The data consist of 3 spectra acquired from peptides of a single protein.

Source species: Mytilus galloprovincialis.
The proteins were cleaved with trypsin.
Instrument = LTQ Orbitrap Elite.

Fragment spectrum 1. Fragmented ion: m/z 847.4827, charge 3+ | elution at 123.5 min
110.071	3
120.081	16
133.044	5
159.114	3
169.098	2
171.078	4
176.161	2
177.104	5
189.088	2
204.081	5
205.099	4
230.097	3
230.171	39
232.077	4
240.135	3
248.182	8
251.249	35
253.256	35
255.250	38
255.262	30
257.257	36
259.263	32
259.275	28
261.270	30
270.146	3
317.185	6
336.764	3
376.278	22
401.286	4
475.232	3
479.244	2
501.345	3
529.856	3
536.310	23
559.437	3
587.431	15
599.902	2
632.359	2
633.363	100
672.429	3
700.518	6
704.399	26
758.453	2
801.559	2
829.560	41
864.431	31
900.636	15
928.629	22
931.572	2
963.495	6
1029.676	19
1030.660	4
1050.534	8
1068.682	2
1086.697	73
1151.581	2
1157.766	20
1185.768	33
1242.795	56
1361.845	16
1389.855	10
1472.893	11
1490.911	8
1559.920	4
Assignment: (tmt)-K(tmt)IEVTGVGFTSVC(cam)APC(cam)K(tmt)
ID confidence: 99%
Other candidates: none found
Peak identities:
y1	376.278
y2	536.310
y3	633.363
y3 2+	317.185
y4	704.399
y5	864.431
y6	963.495
y7	1050.534
y8	1151.581
b1	587.431
b2	700.518
b3	829.560
b4	928.629
b5	1029.676
b6	1086.697
b7	1185.768
b8	1242.795
b9	1389.855
b10	1490.911
b6-H2O	1068.682
b10-H2O	1472.893
b11-H2O	1559.920
a1	559.437
a3	801.559
a4	900.636
a7	1157.766
internal-AP	169.098
internal-TS-H2O	171.078
internal-GF-CO	177.104
internal-TS	189.088
internal-C(cam)A-CO	204.081
internal-GF	205.099
internal-C(cam)A	232.077
imm F	120.081
imm C(cam)	133.044
tag ion	230.171

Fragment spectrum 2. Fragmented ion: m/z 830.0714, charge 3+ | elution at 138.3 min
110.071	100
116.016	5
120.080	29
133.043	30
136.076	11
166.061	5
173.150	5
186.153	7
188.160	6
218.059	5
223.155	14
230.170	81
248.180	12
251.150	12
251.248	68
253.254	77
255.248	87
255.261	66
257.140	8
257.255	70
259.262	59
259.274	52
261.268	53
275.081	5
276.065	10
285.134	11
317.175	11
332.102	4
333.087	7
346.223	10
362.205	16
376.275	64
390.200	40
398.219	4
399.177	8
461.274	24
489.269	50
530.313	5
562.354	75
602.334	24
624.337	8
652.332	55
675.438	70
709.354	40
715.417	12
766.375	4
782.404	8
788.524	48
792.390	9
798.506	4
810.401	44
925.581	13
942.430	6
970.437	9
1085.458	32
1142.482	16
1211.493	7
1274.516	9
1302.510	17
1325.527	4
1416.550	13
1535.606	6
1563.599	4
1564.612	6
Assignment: (tmt)-C(cam)VYGTC(cam)DGC(cam)NFHLLWK(tmt)
ID confidence: 99%
Other candidates: none found
Peak identities:
y1	376.275
y2	562.354
y3	675.438
y4	788.524
y5	925.581
b1	390.200
b2	489.269
b3	652.332
b4	709.354
b5	810.401
b6	970.437
b7	1085.458
b8	1142.482
b9	1302.510
b10	1416.550
b5-H2O	792.390
a1	362.205
a2	461.274
a3	624.337
a5	782.404
a9	1274.516
internal-GC(cam)	218.059
internal-HL-CO	223.155
internal-HL	251.150
internal-FH-CO	257.140
internal-C(cam)N	275.081
internal-C(cam)D	276.065
internal-FH	285.134
internal-GC(cam)N	332.102
internal-C(cam)DG	333.087
internal-FHL	398.219
internal-NFH	399.177
imm H	110.071
imm F	120.080
imm C(cam)	133.043
imm Y	136.076
tag ion	230.170

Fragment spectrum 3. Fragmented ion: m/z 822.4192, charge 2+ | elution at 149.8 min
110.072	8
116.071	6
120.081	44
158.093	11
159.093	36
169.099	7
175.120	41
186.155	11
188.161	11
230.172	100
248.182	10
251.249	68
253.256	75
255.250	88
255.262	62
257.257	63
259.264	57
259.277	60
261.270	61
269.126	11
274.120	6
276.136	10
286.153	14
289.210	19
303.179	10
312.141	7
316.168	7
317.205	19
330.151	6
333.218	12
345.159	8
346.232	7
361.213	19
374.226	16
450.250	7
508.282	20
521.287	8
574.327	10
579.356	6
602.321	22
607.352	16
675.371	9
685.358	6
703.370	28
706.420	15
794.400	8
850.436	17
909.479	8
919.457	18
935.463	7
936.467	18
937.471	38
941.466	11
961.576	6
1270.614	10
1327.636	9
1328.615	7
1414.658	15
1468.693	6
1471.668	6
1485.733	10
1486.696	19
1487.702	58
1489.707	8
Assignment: (tmt)-SGPMTFSWAFQR
ID confidence: 99%
Other candidates: none found
Peak identities:
y1	175.120
y2	303.179
y3	450.250
y4	521.287
y6	794.400
y7	941.466
y10	1270.614
y11	1327.636
b1	317.205
b2	374.226
b4	602.321
b5	703.370
b6	850.436
b7	937.471
y1-NH3	158.093
y2-NH3	286.153
b5-H2O	685.358
b7-H2O	919.457
a1	289.210
a2	346.232
a4	574.327
a5	675.371
a7	909.479
internal-PMT-H2O	312.141
internal-PMT	330.151
internal-SWA	345.159
imm F	120.081
imm W	159.093
tag ion	230.172

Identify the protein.
MRH domain-containing protein (MGAL_10B020092, A0A8B6GV17).

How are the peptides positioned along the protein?
KIEVTGVGFTSVCAPCK (40-56), SGPMTFSWAFQR (317-328), CVYGTCDGCNFHLLWK (604-619).

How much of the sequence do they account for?
They cover 6% of the protein, 45 of its 778 residues.